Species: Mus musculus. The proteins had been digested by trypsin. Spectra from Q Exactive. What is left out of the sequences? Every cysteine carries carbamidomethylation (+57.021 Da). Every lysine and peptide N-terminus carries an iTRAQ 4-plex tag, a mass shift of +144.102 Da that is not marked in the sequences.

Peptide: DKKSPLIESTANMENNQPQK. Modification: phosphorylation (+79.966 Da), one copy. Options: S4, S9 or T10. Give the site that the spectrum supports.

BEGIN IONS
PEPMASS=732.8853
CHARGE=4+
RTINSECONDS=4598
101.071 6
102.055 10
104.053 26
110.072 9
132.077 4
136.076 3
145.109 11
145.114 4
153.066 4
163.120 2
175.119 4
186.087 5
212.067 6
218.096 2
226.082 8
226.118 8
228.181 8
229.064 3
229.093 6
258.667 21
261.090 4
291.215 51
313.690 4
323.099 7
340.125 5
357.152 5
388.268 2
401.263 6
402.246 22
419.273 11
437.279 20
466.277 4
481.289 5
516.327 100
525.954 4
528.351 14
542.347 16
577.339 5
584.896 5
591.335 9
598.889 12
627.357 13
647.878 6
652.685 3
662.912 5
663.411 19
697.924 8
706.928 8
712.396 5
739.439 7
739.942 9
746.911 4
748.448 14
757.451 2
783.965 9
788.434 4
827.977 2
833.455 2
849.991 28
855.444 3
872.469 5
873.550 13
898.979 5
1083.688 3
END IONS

So it is S4: DKKS(+79.97)PLIESTANMENNQPQK. Agreement with b6²⁺ at 591.335, b7²⁺ at 647.878 and b8²⁺ at 712.396 is found for S4 but not for S9. When tested against b6²⁺ at 591.335, b7²⁺ at 647.878 and b8²⁺ at 712.396, the placement at S4 holds and the placement at T10 does not.

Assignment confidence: 0.90
Marked peaks: [(101.07, "imm(Q)"), (102.06, "imm(E)"), (104.05, "imm(M)"), (145.11, "cleaved tag"), (186.09, "internal AN"), (226.12, "internal QP"), (229.09, "internal NN"), (258.67, "y3²⁺"), (261.09, "internal ME"), (291.22, "y1"), (357.15, "internal NNQ"), (401.26, "y2-H2O"), (402.25, "y2-NH3"), (419.27, "y2"), (437.28, "b4-H3PO4²⁺"), (516.33, "y3"), (542.35, "b6-H3PO4²⁺"), (591.34, "b6²⁺"), (598.89, "b7-H3PO4²⁺"), (627.36, "y4-NH3"), (647.88, "b7²⁺"), (663.41, "b8-H3PO4²⁺"), (706.93, "b9-H3PO4²⁺"), (712.40, "b8²⁺"), (746.91, "b9-H2O²⁺"), (757.45, "b10-H3PO4²⁺"), (849.99, "b12-H3PO4²⁺"), (855.44, "y6-NH3"), (872.47, "y6"), (873.55, "b4-H3PO4"), (898.98, "b12²⁺"), (1083.69, "b6-H3PO4")]